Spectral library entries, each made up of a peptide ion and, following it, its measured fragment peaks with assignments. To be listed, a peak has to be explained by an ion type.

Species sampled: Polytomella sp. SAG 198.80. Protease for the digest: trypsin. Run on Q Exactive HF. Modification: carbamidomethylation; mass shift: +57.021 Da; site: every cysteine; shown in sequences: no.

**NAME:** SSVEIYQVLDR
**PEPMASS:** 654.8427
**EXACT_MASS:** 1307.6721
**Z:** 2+
                  M/Z  relative abundance %            assignment
-----------------------------------------------------------------
             1035.537                    80                    y8
             1017.534                    17                y8-H2O
              906.502                    68                    y7
              807.401                    12                    b7
              793.416                   100                    y6
              630.355                    16                    y5
              613.330                     6                y5-NH3
              504.279                     2         internal-IYQV
              502.300                     7                    y4
              405.213                     2          internal-IYQ
              391.196                     2          internal-YQV
              316.152                     1          internal-SVE
              292.128                     2           internal-YQ
              290.145                     3                    y2
              274.141                     2                    b3
              256.127                     7                b3-H2O
              229.117                     5           internal-VE
              201.122                     4        internal-VE-CO
              175.118                     7                    y1
              175.071                     1                    b2
              136.075                     4                imm(Y)
END
Est. probability: 99%

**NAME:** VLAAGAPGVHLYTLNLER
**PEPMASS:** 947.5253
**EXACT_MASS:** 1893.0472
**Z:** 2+
                  M/Z  relative abundance %            assignment
-----------------------------------------------------------------
             1681.871                     8                   y16
             1539.799                    19                   y14
             1411.757                   100                   y12
             1314.704                     9                   y11
             1158.615                    24                    y9
             1021.560                    15                    y8
              908.476                    16                    y7
              745.408                     4                    y6
              741.894                     2                 y13^2
              706.385                    16                 y12^2
              697.380                     3             y12-H2O^2
              579.813                     3                  y9^2
              504.287                     1        internal-PGVHL
              412.252                     1                    b5
              391.205                     1         internal-PGVH
              284.194                     1                    b3
              213.158                     2                    b2
END
Est. probability: 99%